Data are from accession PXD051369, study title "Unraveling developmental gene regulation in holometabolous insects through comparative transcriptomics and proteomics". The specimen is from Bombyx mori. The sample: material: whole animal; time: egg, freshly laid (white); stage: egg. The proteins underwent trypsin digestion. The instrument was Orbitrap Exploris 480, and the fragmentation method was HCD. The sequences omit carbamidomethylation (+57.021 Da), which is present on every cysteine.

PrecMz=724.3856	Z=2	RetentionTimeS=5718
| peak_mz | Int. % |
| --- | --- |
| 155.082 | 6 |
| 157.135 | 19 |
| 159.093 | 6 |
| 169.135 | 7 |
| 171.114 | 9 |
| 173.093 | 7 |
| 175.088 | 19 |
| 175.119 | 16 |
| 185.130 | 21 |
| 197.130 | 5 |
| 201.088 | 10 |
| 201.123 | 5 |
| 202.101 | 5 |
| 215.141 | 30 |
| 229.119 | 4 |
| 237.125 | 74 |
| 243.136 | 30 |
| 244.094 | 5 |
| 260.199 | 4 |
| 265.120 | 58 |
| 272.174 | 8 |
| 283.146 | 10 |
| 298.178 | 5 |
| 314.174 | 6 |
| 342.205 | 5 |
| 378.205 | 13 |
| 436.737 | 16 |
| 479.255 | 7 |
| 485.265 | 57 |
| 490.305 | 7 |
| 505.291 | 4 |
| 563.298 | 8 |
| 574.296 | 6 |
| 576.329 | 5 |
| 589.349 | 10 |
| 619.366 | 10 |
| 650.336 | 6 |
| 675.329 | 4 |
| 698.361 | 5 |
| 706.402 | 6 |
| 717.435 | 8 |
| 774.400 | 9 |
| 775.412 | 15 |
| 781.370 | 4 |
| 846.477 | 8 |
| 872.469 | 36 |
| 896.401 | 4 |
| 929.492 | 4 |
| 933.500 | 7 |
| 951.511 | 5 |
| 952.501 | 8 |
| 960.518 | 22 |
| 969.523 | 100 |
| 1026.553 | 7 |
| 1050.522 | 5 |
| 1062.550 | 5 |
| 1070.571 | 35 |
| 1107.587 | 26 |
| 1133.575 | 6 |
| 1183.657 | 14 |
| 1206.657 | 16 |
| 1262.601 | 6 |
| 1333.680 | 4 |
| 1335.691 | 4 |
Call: TYITPPGEGFLPR, very strong
Elemental formula: C68H102N16O19
Theoretical neutral mass: 1446.7507 Da
Precursor error: +4.1 ppm
Bonds covered: 8 of 12
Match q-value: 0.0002
Organism: Bombyx mori
Observed mass: 1446.757 Da
Residues whose order the peaks leave open: T1-Y2, G7-E8, G9-L11
Annotation: 155.082: internal PG, 175.119: y1, 197.130: internal IT-H2O, 215.141: internal IT, 237.125: a2, 244.094: internal GEG, 265.120: b2, 272.174: y2, 378.205: b3, 436.737: y8^2, 479.255: b4, 485.265: y9^2, 589.349: y5, 775.412: y7, 872.469: y8, 951.511: y9-H2O, 952.501: y9-NH3, 969.523: y9, 1070.571: y10, 1183.657: y11
Probable second peptide in the scan: IEVFNENITTLR, 2+, precursor 724.90. Ions: 243.136: b2, 342.205: b3, 490.305: y4, 717.435: y6, 846.477: y7, 960.518: y8, 1107.587: y9, 1206.657: y10